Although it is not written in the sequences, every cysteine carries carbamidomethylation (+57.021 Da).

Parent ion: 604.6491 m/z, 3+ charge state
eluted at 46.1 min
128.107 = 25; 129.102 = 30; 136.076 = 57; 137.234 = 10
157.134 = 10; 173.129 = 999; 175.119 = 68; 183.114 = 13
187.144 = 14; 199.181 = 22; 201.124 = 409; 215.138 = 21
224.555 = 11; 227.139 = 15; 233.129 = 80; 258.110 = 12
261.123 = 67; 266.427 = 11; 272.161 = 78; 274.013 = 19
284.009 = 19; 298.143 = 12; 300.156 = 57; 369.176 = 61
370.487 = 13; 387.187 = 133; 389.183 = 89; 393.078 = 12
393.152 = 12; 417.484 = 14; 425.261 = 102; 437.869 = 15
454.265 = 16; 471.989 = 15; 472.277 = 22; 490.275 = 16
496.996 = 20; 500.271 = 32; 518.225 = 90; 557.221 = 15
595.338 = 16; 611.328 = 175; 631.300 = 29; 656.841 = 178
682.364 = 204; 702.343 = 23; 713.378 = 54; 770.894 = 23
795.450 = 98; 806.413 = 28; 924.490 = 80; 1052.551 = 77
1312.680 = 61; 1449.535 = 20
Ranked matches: {"SLADIPYQEIAGEHLR": 0.99}
Modifications: none
Formula: C80H126N22O26
Monoisotopic mass: 1810.9214 Da
Precursor error: +2.3 ppm
Share of listed intensity explained: 89%
Taxon: Homo sapiens
Measured neutral mass: 1810.925 Da
Stretches of unproven order: S1-L2, P6-Y7, G12-E13, H14-L15
Fragment ions:
ion	m/z
imm. Y	136.076
a2	173.129
y1	175.119
b2-H2O	183.114
b2	201.124
int(PY-CO)	233.129
int(QE)	258.110
int(PY)	261.123
b3	272.161
int(LAD)	300.156
b4-H2O	369.176
b4	387.187
int(PYQ)	389.183
y3	425.261
a5	472.277
b5	500.271
int(PYQE)	518.225
y5	611.328
y11 2+	656.841
y6	682.364
int(PYQEIA)	702.343
y12 2+	713.378
y13 2+	770.894
y7	795.450
y14 2+	806.413
y8	924.490
y9	1052.551
y11	1312.680

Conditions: Sample source (organism): Homo sapiens. Fragmentation = HCD.